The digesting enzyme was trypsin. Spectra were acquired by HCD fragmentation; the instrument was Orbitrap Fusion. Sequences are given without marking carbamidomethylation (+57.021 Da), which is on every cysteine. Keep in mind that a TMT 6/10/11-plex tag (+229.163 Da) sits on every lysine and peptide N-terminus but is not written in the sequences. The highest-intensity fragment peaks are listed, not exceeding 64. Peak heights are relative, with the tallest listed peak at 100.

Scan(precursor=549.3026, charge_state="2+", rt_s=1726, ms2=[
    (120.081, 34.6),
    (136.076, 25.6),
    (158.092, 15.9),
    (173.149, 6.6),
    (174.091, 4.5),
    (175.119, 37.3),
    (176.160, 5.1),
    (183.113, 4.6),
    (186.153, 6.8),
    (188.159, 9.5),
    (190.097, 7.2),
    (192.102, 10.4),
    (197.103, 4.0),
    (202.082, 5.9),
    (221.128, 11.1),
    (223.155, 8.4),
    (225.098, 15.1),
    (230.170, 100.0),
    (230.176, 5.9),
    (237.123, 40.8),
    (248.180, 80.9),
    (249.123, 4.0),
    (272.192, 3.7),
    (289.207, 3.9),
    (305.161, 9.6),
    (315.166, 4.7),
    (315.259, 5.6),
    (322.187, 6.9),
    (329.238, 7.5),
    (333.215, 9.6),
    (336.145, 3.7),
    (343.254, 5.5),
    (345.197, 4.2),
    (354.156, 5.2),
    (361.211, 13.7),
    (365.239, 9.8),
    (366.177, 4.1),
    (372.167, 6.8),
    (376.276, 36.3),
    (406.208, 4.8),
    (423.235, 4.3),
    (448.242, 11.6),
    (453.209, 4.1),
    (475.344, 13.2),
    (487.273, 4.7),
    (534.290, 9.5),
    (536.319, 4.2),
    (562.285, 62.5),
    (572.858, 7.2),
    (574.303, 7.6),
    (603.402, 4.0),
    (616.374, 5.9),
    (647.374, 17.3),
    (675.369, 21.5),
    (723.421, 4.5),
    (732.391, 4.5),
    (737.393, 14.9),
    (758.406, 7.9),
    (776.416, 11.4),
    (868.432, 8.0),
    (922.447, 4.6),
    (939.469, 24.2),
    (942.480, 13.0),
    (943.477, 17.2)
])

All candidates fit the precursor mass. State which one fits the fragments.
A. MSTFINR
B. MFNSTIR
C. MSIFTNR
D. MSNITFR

D

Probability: 0.99
Annotation: 120.081 immonium F, 158.092 y1-NH3, 175.119 y1, 230.170 cleaved tag, 305.161 y2-NH3, 315.166 internal SNI, 322.187 y2, 333.215 a1, 361.211 b1, 406.208 y3-NH3, 423.235 y3, 448.242 b2, 534.290 a3, 536.319 y4, 562.285 b3, 647.374 a4, 675.369 b4, 737.393 y6, 758.406 b5-H2O, 776.416 b5